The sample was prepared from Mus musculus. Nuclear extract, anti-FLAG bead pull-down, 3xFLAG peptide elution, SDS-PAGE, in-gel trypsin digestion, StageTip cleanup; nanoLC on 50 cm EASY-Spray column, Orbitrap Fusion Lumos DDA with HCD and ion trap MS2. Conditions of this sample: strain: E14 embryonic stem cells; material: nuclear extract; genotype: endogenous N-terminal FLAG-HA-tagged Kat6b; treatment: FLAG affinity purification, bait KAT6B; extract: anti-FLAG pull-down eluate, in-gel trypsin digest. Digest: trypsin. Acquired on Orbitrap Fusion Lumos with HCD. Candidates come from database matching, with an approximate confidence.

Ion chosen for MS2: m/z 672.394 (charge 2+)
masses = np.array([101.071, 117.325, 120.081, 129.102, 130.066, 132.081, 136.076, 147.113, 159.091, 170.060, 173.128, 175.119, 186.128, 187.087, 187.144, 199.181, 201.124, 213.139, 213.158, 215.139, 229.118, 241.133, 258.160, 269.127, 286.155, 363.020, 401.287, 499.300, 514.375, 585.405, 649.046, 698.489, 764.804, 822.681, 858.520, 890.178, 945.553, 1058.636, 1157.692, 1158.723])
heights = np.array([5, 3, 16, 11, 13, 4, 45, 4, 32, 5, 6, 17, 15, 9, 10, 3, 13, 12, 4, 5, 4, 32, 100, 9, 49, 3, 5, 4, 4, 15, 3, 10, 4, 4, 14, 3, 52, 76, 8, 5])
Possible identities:
1. WVLSC[+57.0215]LAILLR (secure)
Formula: C63H106N16O14S; Calculated monoisotopic mass: 1342.7795 Da; Bond coverage: 9 of 10; Source protein: RRP12-like protein (Rrp12, Q6P5B0); Neutral mass: 1342.773 Da
Fragment ions: 258.160 [a2], 1058.636 [y9], 945.553 [y8], 286.155 [b2], 159.091 [W immonium], 175.119 [y1], 585.405 [y5], 858.520 [y7], 201.124 [int LS], 698.489 [y6], 1157.692 [y10], 173.128 [int LS-CO], 401.287 [y3], 514.375 [y4], 213.158 [int VL]